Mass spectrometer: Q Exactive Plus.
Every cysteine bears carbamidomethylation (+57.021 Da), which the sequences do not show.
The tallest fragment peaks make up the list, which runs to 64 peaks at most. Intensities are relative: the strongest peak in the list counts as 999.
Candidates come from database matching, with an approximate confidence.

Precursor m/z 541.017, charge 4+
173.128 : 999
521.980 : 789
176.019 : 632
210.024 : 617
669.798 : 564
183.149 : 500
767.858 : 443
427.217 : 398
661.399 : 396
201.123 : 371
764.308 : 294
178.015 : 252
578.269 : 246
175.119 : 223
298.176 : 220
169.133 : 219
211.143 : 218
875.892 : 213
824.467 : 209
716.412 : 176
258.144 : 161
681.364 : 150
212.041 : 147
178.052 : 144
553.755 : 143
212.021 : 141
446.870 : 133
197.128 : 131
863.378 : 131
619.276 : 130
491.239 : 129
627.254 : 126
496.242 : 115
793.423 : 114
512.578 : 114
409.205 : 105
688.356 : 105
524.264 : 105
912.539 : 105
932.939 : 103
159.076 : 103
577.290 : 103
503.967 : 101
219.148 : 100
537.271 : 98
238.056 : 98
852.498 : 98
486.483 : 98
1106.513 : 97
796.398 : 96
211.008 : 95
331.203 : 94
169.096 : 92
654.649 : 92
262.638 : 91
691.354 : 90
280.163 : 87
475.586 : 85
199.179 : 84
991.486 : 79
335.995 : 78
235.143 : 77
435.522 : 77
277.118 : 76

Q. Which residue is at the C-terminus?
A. R, arginine.

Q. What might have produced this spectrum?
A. SIPLSEPVTMDKVHYCER - 99%

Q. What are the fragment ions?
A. a2 = 173.128 | y10^2 = 669.798 | y12^2 = 767.858 | int PLSE = 427.217 | b2 = 201.123 | y5 = 764.308 | y1 = 175.119 | b3 = 298.176 | y14^2 = 875.892 | y8^2 = 553.755 | y10^3 = 446.870 | y6 = 863.378 | y9^2 = 619.276 | y4 = 627.254 | y7^2 = 496.242 | int PLSEP = 524.264 | y8 = 1106.513 | b3-H2O = 280.163

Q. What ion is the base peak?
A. The identity of the m/z 173.128 peak is a2: the first 2 residues (SI), charge 1+, minus CO.

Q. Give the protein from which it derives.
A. RNA helicase aquarius (Aqr, Q8CFQ3), residues 235 to 252.